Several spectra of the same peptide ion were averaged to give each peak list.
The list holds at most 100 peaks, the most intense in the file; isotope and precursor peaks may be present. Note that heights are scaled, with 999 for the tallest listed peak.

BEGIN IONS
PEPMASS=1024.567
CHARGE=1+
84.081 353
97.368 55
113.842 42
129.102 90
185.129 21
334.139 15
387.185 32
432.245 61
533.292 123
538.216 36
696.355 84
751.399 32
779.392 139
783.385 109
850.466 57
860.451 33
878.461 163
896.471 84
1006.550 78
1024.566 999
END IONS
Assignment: KLSYTGEVK
Assignment confidence: 99%
Could also be: n/a
Mods: none | Calculated monoisotopic mass: 1023.5601 Da | Share of listed intensity explained: 94% | Bonds covered: 7 of 8 | From protein: Transaldolase B (talB, P0A870) | Protein positions: 262-270 | Stretches of unproven order: G6-E7
Explained peaks:
  84.081 imm. K-NH3
  129.102 y_1-H2O
  387.185 int(TGEV)
  432.245 y_4
  533.292 y_5
  696.355 y_6
  751.399 a_7
  779.392 b_7
  783.385 y_7
  850.466 a_8
  860.451 b_8-H2O
  878.461 b_8
  896.471 y_8
  1006.550 prec-H2O
  1024.566 prec

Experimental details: The biological source of the sample is Escherichia coli. Which fragmentation method? HCD.